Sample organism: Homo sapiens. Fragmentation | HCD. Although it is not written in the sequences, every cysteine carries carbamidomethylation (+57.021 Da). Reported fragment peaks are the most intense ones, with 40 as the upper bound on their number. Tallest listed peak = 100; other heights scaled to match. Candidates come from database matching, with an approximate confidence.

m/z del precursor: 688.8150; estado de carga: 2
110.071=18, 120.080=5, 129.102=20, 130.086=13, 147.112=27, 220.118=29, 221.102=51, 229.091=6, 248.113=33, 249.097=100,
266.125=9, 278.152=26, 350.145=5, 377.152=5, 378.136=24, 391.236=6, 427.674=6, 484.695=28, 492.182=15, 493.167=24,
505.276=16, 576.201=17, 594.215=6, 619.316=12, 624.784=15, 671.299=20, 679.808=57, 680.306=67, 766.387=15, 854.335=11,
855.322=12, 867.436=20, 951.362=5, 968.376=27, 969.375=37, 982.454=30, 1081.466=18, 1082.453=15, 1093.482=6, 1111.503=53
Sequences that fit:
  QHEDTFNNLMK (near certain, 99%)
PTMs: none
Precursor mass error: -2.6 ppm
Share of listed intensity explained: 86%
From protein: Acetyl-coenzyme A thioesterase (ACOT12, Q8WYK0)
Protein positions: 149-159
Species: Homo sapiens
Observed mass: 1375.615 Da
Order taken from the database: none
Fragment annotation: {"110.071": "immonium H", "120.080": "immonium F", "129.102": "y1-H2O", "130.086": "y1-NH3", "147.112": "y1", "229.091": "NN internal", "248.113": "b2-H2O", "249.097": "b2-NH3", "266.125": "b2", "278.152": "y2", "377.152": "b3-H2O", "378.136": "b3-NH3", "391.236": "y3", "427.674": "b7-H2O(2+)", "484.695": "b8-H2O(2+)", "492.182": "b4-H2O", "493.167": "b4-NH3", "505.276": "y4", "594.215": "b5-NH3", "619.316": "y5", "624.784": "y10(2+)", "679.808": "precursor-H2O(2+)", "680.306": "precursor-NH3(2+)", "766.387": "y6", "854.335": "b7-H2O", "855.322": "b7-NH3", "867.436": "y7", "968.376": "b8-H2O", "969.375": "b8-NH3", "982.454": "y8", "1081.466": "b9-H2O", "1082.453": "b9-NH3", "1093.482": "y9-H2O", "1111.503": "y9"}